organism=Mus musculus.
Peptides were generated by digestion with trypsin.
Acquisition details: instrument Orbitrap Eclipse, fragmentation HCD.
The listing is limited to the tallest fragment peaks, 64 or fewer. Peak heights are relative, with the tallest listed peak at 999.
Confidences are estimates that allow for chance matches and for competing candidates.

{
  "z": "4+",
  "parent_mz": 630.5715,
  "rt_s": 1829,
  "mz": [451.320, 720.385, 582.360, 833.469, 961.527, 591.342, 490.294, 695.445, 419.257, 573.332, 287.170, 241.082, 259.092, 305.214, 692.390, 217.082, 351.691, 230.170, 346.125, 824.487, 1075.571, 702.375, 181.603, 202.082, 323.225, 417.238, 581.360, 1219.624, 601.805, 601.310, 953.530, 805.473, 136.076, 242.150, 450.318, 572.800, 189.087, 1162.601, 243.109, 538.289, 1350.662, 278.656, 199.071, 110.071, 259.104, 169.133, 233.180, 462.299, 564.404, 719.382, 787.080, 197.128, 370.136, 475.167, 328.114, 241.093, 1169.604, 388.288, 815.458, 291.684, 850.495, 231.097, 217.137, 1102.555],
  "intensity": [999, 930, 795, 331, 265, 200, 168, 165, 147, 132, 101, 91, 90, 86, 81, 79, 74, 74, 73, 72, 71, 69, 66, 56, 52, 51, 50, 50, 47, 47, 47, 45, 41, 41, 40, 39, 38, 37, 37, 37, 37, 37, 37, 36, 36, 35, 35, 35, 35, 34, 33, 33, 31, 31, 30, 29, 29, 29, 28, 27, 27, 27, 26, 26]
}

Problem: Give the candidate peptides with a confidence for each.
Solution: [+304.2071]-NATELQNSGMSEEELMK[+304.2071], probability 99%

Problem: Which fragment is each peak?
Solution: int. SE-CO (189.09), int. SE-H2O (199.07), int. NS (202.08), int. SE (217.08), int. TE (231.10), int. EE-H2O (241.08), int. NSG-H2O (241.09), int. LQ (242.15), int. QN (243.11), int. EE (259.09), int. NSG (259.10), y2(2+) (291.68), whole tag (305.21), int. SEE-H2O (328.11), int. SEE (346.13), b1 (419.26), y1 (451.32), a2 (462.30), int. SEEE (475.17), b2 (490.29), b3-H2O (573.33), y2 (582.36), b3 (591.34), a4 (692.39), y3 (695.45), b4-H2O (702.38), b4 (720.39), a5 (805.47), b5-H2O (815.46), y4 (824.49), b5 (833.47), y5 (953.53), b6 (961.53), b7 (1075.57), b8 (1162.60), y7 (1169.60), b9 (1219.62), b10 (1350.66)

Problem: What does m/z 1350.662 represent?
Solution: It is b10 at m/z 1350.662: the first 10 residues (NATELQNSGM), charge 1+.

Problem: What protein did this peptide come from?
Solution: Peroxisomal biogenesis factor 19 (Pex19, Q8VCI5), residues 139 to 155.

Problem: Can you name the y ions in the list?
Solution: y1, y2, y3, y4, y5 and y7.

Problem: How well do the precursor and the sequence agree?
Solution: The theoretical m/z is 630.5708, which gives an error of +1.1 ppm.